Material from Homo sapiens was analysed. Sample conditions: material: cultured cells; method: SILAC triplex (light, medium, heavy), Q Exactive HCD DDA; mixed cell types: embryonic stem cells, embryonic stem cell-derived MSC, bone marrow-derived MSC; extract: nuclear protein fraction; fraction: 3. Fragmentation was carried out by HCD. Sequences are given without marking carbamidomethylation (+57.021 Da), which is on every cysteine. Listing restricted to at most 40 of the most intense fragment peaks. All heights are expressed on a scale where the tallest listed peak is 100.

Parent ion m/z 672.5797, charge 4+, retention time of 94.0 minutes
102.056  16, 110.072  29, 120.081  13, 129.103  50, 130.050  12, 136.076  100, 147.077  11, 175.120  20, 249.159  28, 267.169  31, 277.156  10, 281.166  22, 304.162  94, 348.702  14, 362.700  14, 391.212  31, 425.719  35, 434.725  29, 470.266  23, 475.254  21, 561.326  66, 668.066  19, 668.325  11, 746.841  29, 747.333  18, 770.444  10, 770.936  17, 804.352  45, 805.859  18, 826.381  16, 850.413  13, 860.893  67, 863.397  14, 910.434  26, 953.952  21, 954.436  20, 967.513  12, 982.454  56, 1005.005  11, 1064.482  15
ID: VARPHYGSVLDNERLTAEEMDER 99%
PTMs: none
Molecular formula: C112H179N35O40S
Intensity explained: 71%
Backbone bonds with an ion: 11 of 22
Taxon: Homo sapiens
Observed mass: 2686.290 Da
Residues the ladder does not order: A2-H5, N12-E18, E19-D21
Peak assignments: 175.12 y1, 304.16 y2, 746.84 y12^2+, 804.35 y13^2+, 860.89 y14^2+, 910.43 y15^2+, 953.95 y16^2+, 982.45 y17^2+, 863.40 y22^3+, 561.33 b5, 281.17 b5^2+, 362.70 b6^2+, 391.21 b7^2+, 434.73 b8^2+, 967.51 b9, 1005.01 b18^2+, 425.72 b8-H2O^2+, 475.25 b9-H2O^2+, 668.07 precursor-H2O^4+, 668.33 precursor-NH3^4+, 102.06 imm E, 110.07 imm H, 136.08 imm Y